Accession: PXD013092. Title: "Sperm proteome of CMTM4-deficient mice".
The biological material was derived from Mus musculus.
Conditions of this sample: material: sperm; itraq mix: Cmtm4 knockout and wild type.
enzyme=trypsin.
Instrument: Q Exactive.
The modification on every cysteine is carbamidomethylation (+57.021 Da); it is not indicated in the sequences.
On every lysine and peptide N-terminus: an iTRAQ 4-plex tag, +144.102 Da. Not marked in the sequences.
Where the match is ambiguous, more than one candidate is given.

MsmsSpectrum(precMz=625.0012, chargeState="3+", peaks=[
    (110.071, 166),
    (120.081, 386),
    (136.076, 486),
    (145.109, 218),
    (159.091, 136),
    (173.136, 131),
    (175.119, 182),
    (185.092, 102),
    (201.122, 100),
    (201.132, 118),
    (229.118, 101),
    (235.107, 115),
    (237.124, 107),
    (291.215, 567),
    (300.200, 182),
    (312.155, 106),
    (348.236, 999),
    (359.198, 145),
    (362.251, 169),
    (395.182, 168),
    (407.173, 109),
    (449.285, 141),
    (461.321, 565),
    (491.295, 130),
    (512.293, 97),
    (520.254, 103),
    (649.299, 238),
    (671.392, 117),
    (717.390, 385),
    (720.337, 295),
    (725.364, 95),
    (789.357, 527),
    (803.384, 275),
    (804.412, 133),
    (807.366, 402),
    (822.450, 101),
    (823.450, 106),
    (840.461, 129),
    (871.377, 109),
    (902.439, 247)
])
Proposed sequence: DM[+15.9949]LEASILDTYLGK, confident
Formula: C77[13C]6H137N17[15N]2O27S
Share of listed intensity explained: 59%
Backbone bonds with an ion: 9 of 13
Residues whose order the peaks leave open: D1-M2, D9-Y11
What each peak is: 136.08 -> imm Y, 145.11 -> tag ion, 201.12 -> internal-SI, 229.12 -> internal-LD, 291.22 -> y1, 348.24 -> y2, 407.17 -> b2, 461.32 -> y3, 520.25 -> b3, 649.30 -> b4, 720.34 -> b5, 789.36 -> b6-H2O, 807.37 -> b6, 822.45 -> y6-H2O, 823.45 -> y6-H2O+i, 840.46 -> y6, 902.44 -> b7-H2O